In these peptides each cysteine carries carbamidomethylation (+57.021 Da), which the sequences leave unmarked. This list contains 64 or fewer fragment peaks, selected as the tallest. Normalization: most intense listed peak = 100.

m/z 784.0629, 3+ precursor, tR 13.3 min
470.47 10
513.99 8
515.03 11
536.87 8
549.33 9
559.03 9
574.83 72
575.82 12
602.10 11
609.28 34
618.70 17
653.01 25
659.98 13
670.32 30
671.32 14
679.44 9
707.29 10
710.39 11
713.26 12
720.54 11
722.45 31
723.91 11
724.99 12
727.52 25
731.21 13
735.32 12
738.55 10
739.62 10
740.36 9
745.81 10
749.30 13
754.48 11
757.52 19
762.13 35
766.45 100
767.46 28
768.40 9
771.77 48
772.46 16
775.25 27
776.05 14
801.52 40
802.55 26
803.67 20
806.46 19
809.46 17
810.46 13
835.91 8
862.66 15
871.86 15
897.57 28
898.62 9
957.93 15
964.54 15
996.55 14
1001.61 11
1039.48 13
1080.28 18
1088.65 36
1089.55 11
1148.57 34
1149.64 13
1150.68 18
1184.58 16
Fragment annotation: 609.28 [y5], 722.45 [y6 +I], 809.46 [y7 +S], 1148.57 [y10 +PEI], 574.83 [y10^2], 618.70 [y11^2 +S], 897.57 [b8], 515.03 [b9^2 +M], 602.10 [b11^2 +SS], 771.77 [b14^2 +PEI], 1088.65 [b20^2], 766.45 [b7-18], 727.52 [y13^2 or b6], 767.46 [b7-18 iso1], 898.62 [b8 iso1], 1149.64 [y10 iso1]
Leading candidate: SLHIFEGIMSSPEISIYDGVR
Assignment confidence: 0.99
Mods: none
Elemental formula: C105H164N26O33S
Calculated monoisotopic mass: 2349.1675 Da
Backbone bonds with an ion: 8 of 20
Protein: Osiris 23 (Osi23, Q9VA75)
Location: 62-82
Species: Drosophila melanogaster

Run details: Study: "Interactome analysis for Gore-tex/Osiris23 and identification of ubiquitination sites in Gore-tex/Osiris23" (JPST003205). This sample is of Drosophila melanogaster origin. Conditions of this sample: strain: Schneider 2 (S2) cells; material: cultured cells; medium: Sf-900II serum-free medium. Peptides were produced with trypsin as the protease. Fragment m/z values are accurate only to about 0.5.